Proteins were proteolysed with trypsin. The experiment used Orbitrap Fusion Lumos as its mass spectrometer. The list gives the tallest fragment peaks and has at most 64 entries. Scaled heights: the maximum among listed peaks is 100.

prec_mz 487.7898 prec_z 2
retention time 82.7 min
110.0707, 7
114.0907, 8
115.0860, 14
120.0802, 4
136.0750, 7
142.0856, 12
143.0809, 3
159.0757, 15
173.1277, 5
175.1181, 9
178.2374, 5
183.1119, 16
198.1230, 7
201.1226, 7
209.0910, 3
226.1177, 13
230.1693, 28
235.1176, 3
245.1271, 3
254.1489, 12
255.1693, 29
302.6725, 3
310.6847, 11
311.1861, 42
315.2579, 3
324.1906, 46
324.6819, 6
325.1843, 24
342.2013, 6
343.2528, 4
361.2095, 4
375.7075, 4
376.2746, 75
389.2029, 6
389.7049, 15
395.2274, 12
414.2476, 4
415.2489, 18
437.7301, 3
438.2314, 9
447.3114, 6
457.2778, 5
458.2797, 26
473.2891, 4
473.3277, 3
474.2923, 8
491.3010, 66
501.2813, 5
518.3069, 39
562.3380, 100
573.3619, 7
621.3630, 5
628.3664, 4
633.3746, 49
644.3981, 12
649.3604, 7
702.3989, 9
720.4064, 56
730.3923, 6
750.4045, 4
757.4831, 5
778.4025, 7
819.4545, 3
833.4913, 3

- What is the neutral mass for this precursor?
  973.565 Da, which is the difference m/z − 1.00728 multiplied by 2.

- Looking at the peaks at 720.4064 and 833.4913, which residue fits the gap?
  The spacing of 113.0849 matches leucine or isoleucine (L/I), whose residue mass is 113.0841.

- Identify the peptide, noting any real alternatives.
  {"[Acetyl]-VLSAADK[TMT6plex]": "99%"}

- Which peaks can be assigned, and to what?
  a1+ 114.0907, internal AA-CO 115.0860, b1+ 142.0856, internal AA 143.0809, internal SA 159.0757, internal LS-CO 173.1277, internal LS-H2O 183.1119, internal LS 201.1226, whole tag 230.1693, b2+ 255.1693, b3-H2O+ 324.1906, b3+ 342.2013, y1+ 376.2746, b4-H2O+ 395.2274, y2-H2O+ 473.2891, y2+ 491.3010, y3+ 562.3380, y4+ 633.3746, y5-H2O+ 702.3989, y5+ 720.4064, y6+ 833.4913

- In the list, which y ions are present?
  y1, y2, y3, y4, y5 and y6.

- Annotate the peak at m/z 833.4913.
  m/z 833.4913 is labelled y6+, which refers to the last 6 residues (LSAADK), charge 1+.